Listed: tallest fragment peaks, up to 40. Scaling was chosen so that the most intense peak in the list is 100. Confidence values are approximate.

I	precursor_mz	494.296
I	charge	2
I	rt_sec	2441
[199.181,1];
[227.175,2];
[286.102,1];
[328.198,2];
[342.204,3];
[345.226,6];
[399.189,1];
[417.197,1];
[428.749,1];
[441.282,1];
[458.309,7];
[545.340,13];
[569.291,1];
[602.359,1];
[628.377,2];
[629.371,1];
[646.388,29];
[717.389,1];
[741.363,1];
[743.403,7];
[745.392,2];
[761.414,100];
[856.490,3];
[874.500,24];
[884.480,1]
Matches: {"LLDTSLGLR": 0.99}
Mods: none | Chemical formula: C43H78N12O14 | Explained intensity: 94% | Cleavages seen: 6 of 8 | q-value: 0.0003 | Measured neutral mass: 986.577 Da | Residues whose order the peaks leave open: G7-R9
Peak assignments: 345.226: y3, 458.309: y4, 545.340: y5, 646.388: y6, 761.414: y7, 874.500: y8, 227.175: b2, 342.204: b3, 328.198: y3-17, 441.282: y4-17, 628.377: y6-18, 743.403: y7-18, 856.490: y8-18, 428.749: y8-18(2+), 199.181: a2, 417.197: int. LDTS

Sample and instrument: Sampled organism(s): Phocaeicola dorei CL02T00C15. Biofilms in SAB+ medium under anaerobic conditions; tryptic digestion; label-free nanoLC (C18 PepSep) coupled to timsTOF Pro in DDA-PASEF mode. Digestion: trypsin. What were the spectra measured on? timsTOF Pro.